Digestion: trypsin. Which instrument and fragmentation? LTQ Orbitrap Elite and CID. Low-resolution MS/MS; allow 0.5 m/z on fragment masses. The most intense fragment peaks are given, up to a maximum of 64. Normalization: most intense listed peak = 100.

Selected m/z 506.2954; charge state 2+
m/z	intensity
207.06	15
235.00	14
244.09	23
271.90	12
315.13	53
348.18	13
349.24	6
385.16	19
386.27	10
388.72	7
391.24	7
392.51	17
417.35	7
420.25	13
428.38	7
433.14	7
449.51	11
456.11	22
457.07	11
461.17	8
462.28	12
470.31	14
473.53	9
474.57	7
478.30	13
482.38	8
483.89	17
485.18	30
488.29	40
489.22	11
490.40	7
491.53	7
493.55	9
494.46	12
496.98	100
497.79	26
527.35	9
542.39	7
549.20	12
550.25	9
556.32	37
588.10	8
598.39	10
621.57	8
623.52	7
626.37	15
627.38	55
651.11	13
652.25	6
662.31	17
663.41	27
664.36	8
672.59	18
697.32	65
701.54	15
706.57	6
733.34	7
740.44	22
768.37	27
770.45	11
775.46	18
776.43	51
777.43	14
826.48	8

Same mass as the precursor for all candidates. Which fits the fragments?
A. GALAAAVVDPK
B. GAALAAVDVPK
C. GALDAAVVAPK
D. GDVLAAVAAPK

Select D (GDVLAAVAAPK). b and y ions matched: 4 for A, 3 for B, 7 for C and 15 for D.

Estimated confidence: very high
Ions assigned: y2 or a3 244.09, y3 315.13, b4 385.16, y9++ 420.25, b5 456.11, y5 485.18, precursor-H2O++ 496.98, b6 527.35, y6 556.32, b7 626.37, y7 627.38, b8 697.32, y8 740.44, b9 768.37